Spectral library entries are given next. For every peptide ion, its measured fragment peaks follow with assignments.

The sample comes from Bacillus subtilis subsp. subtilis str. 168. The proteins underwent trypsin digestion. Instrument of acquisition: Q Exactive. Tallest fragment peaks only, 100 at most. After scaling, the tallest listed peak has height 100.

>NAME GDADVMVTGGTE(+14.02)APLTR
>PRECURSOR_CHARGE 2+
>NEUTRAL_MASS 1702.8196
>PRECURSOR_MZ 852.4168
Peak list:
- (1016.538, 100) "y10"
- (1246.648, 54) "y12"
- (915.493, 54) "y9"
- (1115.608, 50) "y11"
- (359.120, 24) "b4"
- (486.304, 22) "y4"
- (458.189, 19) "b5"
- (858.471, 14) "y8"
- (175.119, 11) "y1"
- (203.122, 9) "internal-VM-CO"
- (244.094, 9) "b3"
- (430.192, 8) "a5"
- (589.229, 8) "b6"
- (413.168, 8)
- (231.117, 8) "internal-VM"
- (557.338, 7) "y5"
- (286.139, 7) "internal-ADV"
- (173.056, 6) "b2"
- (1645.966, 6)
- (801.449, 6) "y7"
- (469.278, 5) "y4-NH3"
- (496.205, 5)
- (272.125, 5)
- (440.179, 5) "b5-H2O"
- (700.397, 5) "y6"
- (187.072, 4) "internal-DA"
- (298.140, 4)
- (397.135, 4)
- (302.098, 4) "internal-DAD"
- (346.144, 4) "internal-DVM"
- (972.510, 4)
- (341.110, 4) "b4-H2O"
- (215.104, 3) "internal-DV"
- (513.234, 3)
- (227.103, 3)
- (136.076, 3)
- (412.183, 3)
- (998.522, 3) "y10-H2O"
- (224.042, 3)
- (490.161, 3)
- (129.103, 3)
- (201.124, 3) "internal-VT"
- (187.108, 3) "internal-DV-CO"
- (445.213, 3) "internal-DVMV"
- (145.061, 3) "a2"
- (387.153, 3)
- (690.270, 3)
- (276.166, 3) "y2"
- (1117.601, 2)
- (472.148, 2)
- (190.036, 2)
- (417.182, 2) "internal-ADVM"
- (1345.691, 2)
- (571.220, 2) "b6-H2O"
- (304.096, 2)
- (343.161, 2)
- (541.229, 2)
- (557.254, 2)
- (104.017, 2)
- (169.097, 2) "internal-AP"
- (127.051, 2)
- (688.292, 1) "b7"
- (394.173, 1)
- (130.087, 1)
- (512.232, 1)
- (285.164, 1)
- (251.150, 1)
- (544.210, 1)
- (288.138, 1)
- (395.154, 1)
- (561.237, 1) "a6"
- (330.187, 1) "internal-VMV"
- (147.113, 1)
- (213.161, 1)
- (1228.613, 1)
- (1119.546, 1)
- (495.219, 1)
- (104.053, 1) "immonium M"
END
Confidence in the match: 90%